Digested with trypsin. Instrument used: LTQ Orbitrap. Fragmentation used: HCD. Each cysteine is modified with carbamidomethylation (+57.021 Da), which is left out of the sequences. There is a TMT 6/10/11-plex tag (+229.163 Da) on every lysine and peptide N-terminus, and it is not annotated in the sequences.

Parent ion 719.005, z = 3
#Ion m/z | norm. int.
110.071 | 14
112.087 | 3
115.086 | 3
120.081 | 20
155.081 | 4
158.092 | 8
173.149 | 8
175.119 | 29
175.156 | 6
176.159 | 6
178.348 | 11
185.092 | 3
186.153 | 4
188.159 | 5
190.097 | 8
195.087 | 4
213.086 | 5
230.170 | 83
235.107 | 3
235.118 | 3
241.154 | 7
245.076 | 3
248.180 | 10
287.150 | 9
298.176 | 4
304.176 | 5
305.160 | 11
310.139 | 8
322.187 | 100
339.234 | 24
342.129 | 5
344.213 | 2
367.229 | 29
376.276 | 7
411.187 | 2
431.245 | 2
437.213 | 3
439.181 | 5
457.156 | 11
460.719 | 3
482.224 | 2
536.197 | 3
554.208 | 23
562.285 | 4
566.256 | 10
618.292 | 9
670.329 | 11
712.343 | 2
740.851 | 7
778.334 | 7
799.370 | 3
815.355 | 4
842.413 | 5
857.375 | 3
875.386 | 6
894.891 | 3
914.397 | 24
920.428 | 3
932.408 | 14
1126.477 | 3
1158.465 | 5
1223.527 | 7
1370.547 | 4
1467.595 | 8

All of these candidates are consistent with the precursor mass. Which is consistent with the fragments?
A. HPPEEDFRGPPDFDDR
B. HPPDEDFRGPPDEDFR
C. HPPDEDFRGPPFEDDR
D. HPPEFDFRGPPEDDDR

B (HPPDEDFRGPPDEDFR). The b and y ion matches total 3 for A, 12 for B, 9 for C and 3 for D.

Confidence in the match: 99%
Labelled peaks:
ion	m/z
Imm-H	110.071
Imm-R-NH3	112.087
Imm-F	120.081
GP internal	155.081
y1-NH3	158.092
y1	175.119
PD-CO internal	185.092
PD internal	213.086
tag ion	230.170
DE internal	245.076
y2-H2O	304.176
y2-NH3	305.160
PPD internal	310.139
y2	322.187
a1	339.234
PDE internal	342.129
b1	367.229
y3	437.213
PPDE internal	439.181
PDED internal	457.156
b6 2+	460.719
PPDED internal	554.208
y4	566.256
y10 2+	618.292
y6	778.334
y7-H2O	857.375
y7	875.386
y15 2+	894.891
y8-H2O	914.397
b6	920.428
y8	932.408